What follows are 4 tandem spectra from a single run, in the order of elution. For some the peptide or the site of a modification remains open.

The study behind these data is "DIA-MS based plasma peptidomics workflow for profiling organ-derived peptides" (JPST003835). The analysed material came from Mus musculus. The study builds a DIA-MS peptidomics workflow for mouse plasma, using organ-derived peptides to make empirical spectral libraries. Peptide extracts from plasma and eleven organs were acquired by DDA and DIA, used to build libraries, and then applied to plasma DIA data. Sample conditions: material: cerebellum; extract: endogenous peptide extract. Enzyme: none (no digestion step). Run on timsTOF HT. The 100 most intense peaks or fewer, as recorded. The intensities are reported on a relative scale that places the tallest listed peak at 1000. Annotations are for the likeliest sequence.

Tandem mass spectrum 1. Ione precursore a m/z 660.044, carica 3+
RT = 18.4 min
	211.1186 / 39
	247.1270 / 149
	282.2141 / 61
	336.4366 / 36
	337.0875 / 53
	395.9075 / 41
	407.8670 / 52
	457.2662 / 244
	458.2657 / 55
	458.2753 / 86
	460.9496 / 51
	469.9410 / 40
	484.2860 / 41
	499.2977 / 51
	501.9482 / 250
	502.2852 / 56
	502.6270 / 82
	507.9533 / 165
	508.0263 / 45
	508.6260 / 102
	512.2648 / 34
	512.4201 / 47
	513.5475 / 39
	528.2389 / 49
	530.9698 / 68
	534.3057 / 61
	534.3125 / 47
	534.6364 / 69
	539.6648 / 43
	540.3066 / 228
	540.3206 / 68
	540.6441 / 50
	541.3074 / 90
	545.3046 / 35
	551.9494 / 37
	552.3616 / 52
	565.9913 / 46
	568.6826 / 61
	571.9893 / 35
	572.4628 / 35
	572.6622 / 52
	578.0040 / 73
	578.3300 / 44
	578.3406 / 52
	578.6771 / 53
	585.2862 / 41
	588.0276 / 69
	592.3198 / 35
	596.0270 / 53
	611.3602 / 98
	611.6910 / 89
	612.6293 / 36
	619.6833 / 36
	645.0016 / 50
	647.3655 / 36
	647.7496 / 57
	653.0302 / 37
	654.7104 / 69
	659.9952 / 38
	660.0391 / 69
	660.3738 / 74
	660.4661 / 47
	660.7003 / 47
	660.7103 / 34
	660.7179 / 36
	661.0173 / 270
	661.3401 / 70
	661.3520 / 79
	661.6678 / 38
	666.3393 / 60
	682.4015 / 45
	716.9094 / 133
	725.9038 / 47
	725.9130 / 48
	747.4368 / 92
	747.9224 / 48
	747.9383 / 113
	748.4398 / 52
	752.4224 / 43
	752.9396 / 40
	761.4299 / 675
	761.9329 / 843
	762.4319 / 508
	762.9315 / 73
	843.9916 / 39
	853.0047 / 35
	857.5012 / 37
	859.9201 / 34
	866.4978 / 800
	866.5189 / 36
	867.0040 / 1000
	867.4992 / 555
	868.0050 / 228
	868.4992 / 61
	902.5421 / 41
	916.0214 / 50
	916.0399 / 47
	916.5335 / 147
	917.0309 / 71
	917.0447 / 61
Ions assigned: 867.0040 -> b(17)(2+) isotope | 761.9329 -> b(15)(2+) isotope | 866.4978 -> b(17)(2+) | 761.4299 -> b(15)(2+) | 867.4992 -> b(17)(2+) 2nd isotope | 762.4319 -> b(15)(2+) 2nd isotope | 457.2662 -> y(4) | 868.0050 -> b(17)(2+) 3rd isotope | 247.1270 -> y(2) | 716.9094 -> b(14)-H2O(2+) | 611.3602 -> b(11)(2+) | 541.3074 -> internal PRSLS | 660.3738 -> precursor(3+) isotope | 762.9315 -> b(15)(2+) 3rd isotope | 660.0391 -> precursor(3+) | 458.2657 -> y(4) isotope | 552.3616 -> b(5) | 725.9130 -> b(14)(2+) | 916.0399 -> b(18)(2+) | 682.4015 -> b(13)(2+) | 752.4224 -> b(15)-H2O(2+) | 211.1186 -> b(2)-NH3 | 857.5012 -> b(17)-H2O(2+) | 592.3198 -> y(12)-NH3(2+) | 660.7103 -> precursor(3+) 2nd isotope
What it could be:
#1 ARPVKEPRSLSAASAPLVE: 90%
Bond coverage: 7 of 18 | Observed mass: 1977.110 Da

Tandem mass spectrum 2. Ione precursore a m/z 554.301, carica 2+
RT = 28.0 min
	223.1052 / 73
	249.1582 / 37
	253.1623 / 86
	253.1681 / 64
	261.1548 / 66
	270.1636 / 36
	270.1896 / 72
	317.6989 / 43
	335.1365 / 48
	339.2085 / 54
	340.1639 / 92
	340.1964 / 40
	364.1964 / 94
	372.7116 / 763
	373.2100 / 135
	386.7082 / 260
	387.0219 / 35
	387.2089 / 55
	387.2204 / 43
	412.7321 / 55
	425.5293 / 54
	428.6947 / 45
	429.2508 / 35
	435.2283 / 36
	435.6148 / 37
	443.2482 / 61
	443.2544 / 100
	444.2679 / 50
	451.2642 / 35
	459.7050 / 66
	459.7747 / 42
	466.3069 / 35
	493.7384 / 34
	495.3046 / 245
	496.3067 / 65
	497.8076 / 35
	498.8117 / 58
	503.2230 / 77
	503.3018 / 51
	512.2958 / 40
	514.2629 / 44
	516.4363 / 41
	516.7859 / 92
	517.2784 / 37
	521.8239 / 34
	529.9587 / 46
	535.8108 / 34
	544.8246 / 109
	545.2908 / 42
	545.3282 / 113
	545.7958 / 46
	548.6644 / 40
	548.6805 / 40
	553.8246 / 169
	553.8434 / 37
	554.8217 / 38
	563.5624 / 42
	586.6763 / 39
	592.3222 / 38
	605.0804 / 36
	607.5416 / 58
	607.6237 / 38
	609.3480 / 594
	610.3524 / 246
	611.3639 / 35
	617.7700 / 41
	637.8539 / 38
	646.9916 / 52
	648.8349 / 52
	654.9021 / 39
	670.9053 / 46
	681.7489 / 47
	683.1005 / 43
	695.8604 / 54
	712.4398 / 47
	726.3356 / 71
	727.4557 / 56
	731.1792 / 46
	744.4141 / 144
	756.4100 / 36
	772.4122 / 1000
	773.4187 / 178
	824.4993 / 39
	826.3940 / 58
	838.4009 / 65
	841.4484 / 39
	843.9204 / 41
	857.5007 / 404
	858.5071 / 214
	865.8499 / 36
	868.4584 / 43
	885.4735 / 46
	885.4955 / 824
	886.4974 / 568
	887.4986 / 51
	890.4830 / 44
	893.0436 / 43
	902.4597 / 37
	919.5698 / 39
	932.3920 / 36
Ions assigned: 772.4122 -> b(6) | 885.4955 -> b(7) | 609.3480 -> b(5) | 886.4974 -> b(7) isotope | 857.5007 -> a(7) | 386.7082 -> b(6)(2+) | 610.3524 -> b(5) isotope | 495.3046 -> b(4) | 858.5071 -> a(7) isotope | 773.4187 -> b(6) isotope | 744.4141 -> a(6) | 340.1639 -> internal PQN | 516.7859 -> b(8)(2+) | 503.2230 -> internal PQNY | 223.1052 -> y(2) | 270.1896 -> b(2) | 496.3067 -> b(4) isotope | 838.4009 -> y(7) | 253.1681 -> b(2)-NH3 | 443.2482 -> b(7)(2+) | 387.2089 -> b(6)(2+) isotope | 887.4986 -> b(7) 2nd isotope | 545.7958 -> precursor-NH3(2+) | 868.4584 -> b(7)-NH3 | 545.2908 -> precursor-H2O(2+) | 592.3222 -> b(5)-NH3
What it could be:
#1 LRPQNYLFG: 90%
Bond coverage: 6 of 8 | Observed mass: 1106.587 Da

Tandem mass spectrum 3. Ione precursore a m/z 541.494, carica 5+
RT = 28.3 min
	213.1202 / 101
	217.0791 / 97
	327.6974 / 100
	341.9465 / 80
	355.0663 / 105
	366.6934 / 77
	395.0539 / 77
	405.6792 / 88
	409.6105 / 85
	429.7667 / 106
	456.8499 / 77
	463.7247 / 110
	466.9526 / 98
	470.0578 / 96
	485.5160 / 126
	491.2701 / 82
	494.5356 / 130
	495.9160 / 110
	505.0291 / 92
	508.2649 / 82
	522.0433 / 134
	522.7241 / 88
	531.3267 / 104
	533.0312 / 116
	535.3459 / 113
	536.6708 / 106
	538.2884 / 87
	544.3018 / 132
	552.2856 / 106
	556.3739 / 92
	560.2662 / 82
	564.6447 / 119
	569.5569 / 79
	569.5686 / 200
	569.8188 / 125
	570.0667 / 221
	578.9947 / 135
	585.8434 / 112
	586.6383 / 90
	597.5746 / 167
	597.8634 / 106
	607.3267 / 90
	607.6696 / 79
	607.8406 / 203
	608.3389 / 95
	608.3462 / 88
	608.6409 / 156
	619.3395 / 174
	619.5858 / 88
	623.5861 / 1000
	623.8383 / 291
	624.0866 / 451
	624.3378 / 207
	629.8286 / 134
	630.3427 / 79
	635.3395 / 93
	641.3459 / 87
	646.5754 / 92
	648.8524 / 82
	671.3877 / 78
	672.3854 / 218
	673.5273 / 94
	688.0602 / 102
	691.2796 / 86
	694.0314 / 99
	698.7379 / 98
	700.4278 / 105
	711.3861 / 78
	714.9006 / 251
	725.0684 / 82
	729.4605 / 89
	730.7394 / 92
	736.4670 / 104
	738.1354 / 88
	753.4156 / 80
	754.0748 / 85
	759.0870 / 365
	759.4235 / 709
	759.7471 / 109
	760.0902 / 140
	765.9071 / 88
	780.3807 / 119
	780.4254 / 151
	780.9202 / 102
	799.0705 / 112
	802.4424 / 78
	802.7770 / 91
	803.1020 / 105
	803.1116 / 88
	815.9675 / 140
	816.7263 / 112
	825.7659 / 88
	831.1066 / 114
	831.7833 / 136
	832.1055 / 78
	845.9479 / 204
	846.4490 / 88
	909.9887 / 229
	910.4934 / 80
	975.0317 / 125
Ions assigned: 759.4235 -> y(18)(3+) isotope | 759.0870 -> y(18)(3+) | 714.9006 -> y(11)(2+) | 909.9887 -> y(14)(2+) | 845.9479 -> y(13)(2+) | 780.4254 -> y(12)(2+) | 831.1066 -> y(20)(3+) | 780.9202 -> y(12)(2+) isotope | 213.1202 -> b(2) | 607.3267 -> y(9)(2+) | 846.4490 -> y(13)(2+) isotope | 910.4934 -> y(14)(2+) isotope | 671.3877 -> y(10)(2+)
What it could be:
#1 [Acetyl]-AVSESQLKKMMSKYKYRDLTVR: 90%
Bond coverage: 8 of 21 | Observed mass: 2702.434 Da

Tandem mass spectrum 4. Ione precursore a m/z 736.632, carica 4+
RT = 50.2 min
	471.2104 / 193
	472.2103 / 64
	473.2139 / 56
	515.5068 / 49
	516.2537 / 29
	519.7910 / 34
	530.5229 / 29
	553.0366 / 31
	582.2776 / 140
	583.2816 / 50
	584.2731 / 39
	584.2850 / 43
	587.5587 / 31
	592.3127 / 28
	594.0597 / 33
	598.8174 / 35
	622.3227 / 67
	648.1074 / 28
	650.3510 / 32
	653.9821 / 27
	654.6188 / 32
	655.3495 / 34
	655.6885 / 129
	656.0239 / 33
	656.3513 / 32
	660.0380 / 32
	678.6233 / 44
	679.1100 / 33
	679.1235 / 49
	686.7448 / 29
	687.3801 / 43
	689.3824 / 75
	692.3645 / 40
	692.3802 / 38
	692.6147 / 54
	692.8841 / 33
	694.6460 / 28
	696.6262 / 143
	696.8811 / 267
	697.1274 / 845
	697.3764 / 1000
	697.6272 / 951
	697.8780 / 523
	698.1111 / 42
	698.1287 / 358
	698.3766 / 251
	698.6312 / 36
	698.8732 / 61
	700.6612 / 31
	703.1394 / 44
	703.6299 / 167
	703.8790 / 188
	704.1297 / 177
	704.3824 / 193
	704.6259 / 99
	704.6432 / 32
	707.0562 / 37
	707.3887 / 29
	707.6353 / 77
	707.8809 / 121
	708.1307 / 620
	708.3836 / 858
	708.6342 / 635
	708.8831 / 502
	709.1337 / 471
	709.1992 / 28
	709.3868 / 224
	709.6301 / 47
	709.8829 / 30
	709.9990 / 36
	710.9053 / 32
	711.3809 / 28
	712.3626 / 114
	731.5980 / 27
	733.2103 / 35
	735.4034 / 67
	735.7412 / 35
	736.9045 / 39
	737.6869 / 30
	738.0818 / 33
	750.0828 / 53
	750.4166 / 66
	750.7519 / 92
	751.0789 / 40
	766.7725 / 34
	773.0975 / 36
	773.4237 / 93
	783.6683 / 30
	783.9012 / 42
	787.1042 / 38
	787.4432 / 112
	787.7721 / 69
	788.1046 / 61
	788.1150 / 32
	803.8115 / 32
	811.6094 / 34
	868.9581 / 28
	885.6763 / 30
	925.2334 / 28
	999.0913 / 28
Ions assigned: -
What it could be: not identified
Observed mass: 2942.499 Da